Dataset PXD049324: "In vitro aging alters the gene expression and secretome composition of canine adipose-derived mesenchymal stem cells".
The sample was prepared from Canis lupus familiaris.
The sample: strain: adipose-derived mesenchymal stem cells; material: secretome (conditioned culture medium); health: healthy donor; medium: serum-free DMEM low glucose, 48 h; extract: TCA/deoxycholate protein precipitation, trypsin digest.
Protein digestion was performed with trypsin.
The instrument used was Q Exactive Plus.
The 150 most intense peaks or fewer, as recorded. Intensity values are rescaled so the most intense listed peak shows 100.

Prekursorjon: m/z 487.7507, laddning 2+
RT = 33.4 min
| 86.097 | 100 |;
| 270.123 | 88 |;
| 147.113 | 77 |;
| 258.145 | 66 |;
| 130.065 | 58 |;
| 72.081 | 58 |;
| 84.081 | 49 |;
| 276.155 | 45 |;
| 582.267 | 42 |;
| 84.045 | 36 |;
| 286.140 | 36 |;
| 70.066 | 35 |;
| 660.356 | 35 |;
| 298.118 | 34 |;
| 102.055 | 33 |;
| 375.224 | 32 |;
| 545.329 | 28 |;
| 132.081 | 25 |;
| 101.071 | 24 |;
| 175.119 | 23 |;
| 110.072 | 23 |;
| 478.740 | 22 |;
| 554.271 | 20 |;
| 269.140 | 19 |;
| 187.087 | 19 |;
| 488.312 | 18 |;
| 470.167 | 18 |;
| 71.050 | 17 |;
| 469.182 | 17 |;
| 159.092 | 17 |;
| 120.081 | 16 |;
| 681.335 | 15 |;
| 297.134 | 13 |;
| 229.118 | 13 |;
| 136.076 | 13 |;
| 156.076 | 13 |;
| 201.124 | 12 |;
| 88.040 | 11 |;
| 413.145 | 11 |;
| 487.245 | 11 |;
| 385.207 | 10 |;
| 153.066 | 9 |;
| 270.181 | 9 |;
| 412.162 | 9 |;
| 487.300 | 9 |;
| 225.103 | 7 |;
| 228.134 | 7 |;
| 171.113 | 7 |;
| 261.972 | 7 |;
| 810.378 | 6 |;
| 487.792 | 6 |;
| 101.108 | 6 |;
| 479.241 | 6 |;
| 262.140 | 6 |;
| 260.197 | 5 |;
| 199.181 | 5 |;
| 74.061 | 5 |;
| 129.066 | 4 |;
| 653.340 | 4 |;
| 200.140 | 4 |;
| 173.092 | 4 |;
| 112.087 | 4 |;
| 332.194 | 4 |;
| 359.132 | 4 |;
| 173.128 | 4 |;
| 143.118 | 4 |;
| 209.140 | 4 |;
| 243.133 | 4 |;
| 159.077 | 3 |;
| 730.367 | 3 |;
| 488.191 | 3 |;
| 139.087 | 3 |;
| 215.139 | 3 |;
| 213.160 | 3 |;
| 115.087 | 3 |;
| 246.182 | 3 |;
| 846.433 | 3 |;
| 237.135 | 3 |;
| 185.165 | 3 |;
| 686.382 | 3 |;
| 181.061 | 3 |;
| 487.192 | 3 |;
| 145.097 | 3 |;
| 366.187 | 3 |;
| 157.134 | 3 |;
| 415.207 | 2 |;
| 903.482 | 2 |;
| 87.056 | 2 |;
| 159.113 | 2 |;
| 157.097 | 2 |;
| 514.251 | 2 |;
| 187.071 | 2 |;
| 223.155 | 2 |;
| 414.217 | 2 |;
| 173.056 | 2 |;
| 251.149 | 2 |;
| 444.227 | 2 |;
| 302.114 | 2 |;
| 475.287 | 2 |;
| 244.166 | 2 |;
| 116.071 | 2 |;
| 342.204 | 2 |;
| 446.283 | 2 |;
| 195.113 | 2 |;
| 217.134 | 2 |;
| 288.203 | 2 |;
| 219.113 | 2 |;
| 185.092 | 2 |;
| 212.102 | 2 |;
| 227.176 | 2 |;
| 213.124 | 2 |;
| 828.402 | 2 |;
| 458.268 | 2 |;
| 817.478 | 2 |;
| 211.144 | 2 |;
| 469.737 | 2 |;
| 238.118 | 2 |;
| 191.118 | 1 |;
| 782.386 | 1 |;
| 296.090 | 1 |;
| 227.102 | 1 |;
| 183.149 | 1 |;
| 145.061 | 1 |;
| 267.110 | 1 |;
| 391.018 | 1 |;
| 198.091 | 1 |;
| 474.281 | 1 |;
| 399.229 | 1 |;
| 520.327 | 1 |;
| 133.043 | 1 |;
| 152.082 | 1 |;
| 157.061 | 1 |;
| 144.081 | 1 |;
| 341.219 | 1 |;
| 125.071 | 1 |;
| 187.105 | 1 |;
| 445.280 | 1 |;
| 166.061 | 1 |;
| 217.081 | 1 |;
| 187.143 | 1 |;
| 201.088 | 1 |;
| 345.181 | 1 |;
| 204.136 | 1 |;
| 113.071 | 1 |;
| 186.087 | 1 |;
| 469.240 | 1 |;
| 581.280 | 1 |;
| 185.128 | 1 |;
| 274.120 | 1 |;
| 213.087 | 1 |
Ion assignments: 147.113 is y1; 276.155 is y2; 375.224 is y3; 545.329 is y5; 660.356 is y6; 846.433 is y7; 258.145 is y2-18; 415.207 is y7-17^2+; 297.134 is b2-18; 298.118 is b2-17; 412.162 is b3-18; 413.145 is b3-17; 469.182 is b4-18; 470.167 is b4-17; 582.267 is b5-18; 681.335 is b6-18; 810.378 is b7-18; 101.071 is a1; 478.740 is prec-18^2+; 143.118 is internal GL-28; 145.061 is internal DG-28; 171.113 is internal GL; 173.056 is internal DG; 185.165 is internal LV-28; 201.124 is internal VE-28; 213.160 is internal LV; 229.118 is internal VE; 270.181 is internal GLV; 274.120 is internal WD-28; 286.140 is internal DGL; 302.114 is internal WD; 342.204 is internal LVE; 385.207 is internal DGLV; 72.081 is imm(V); 84.045 is imm(E-18); 84.081 is imm(K-17); 86.097 is imm(L/I); 88.040 is imm(D); 101.108 is imm(K); 102.055 is imm(E); 159.092 is imm(W); 479.241 is prec-18^2+ isotope
Proposed peptides:
- QWDGLVEK | near certain
Calculated monoisotopic mass: 973.4869 Da
Matched intensity: 59%
Cleavages seen: 6 of 7
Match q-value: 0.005
Observed mass: 973.487 Da